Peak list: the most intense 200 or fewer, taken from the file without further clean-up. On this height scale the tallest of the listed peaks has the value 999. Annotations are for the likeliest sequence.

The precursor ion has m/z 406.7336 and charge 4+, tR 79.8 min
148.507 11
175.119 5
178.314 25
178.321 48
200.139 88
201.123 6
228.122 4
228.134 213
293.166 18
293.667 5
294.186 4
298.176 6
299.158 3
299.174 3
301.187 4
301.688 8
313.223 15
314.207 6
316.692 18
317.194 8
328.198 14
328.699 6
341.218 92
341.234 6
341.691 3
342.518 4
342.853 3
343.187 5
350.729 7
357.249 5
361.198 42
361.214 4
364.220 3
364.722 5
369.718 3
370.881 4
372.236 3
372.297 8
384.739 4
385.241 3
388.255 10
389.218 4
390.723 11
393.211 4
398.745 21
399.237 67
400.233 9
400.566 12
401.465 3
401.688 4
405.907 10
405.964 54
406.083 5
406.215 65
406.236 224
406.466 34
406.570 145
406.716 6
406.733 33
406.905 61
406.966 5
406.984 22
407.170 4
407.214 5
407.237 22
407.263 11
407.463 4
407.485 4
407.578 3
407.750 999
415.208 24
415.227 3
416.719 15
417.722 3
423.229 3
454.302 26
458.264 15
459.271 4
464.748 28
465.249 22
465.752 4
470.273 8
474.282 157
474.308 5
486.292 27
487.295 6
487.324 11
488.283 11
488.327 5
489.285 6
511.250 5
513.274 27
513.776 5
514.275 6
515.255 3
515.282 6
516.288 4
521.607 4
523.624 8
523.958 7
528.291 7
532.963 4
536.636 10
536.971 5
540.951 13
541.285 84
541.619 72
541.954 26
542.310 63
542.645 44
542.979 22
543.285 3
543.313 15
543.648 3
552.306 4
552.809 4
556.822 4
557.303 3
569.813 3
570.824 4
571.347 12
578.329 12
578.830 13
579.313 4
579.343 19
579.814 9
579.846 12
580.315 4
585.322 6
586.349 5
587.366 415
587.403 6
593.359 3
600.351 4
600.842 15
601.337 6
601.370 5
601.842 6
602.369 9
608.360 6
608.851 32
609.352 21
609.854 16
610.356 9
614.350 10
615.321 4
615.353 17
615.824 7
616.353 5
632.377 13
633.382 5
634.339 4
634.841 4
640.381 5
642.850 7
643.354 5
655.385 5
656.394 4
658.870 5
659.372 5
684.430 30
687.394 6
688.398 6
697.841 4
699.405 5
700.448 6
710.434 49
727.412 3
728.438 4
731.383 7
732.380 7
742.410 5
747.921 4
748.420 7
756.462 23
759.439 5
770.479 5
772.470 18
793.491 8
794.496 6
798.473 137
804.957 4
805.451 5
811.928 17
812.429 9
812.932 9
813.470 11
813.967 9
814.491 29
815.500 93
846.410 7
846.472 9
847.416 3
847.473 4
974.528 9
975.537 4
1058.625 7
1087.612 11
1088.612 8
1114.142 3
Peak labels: y3 (357.249) | y4 (486.292) | z3 (341.234) | z4 (470.273) | z11²⁺ (615.353) | z12²⁺ (658.870) | b8²⁺ (464.748) | b9²⁺ (513.274) | b9³⁺ (342.518) | b10²⁺ (569.813) | b11²⁺ (634.339) | b11³⁺ (423.229) | c4 (511.250) | c7²⁺ (416.719) | c10²⁺ (578.329) | c11²⁺ (642.850) | c13²⁺ (747.921) | z7+H (794.496) | precursor⁴⁺ (406.733) | b9³⁺ M+1 (342.853) | precursor⁴⁺ M+1 (406.984) | precursor⁴⁺ M+2 (407.237) | precursor⁴⁺ M+3 (407.485) | b8²⁺ M+1 (465.249) | b8²⁺ M+2 (465.752) | y4 M+1 (487.295) | b9²⁺ M+1 (513.776) | b9²⁺ M+2 (514.275) | c10²⁺ M+1 (578.830) | b11²⁺ M+1 (634.841) | c11²⁺ M+1 (643.354) | z12²⁺ M+1 (659.372) | c13²⁺ M+1 (748.420)
Ranked matches: {"KYSDHIALPIELPK": "fairly confident, 90%"}
Elemental formula: C76H122N18O21; Explained intensity: 7%; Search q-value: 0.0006; Precursor neutral mass: 1622.905 Da

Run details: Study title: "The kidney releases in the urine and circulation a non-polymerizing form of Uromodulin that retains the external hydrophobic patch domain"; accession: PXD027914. Experimental condition: organism: Homo sapiens; method: Orbitrap Fusion Lumos, trypsin digest, EThcD. Cleavage enzyme: trypsin. Fragmented by EThcD.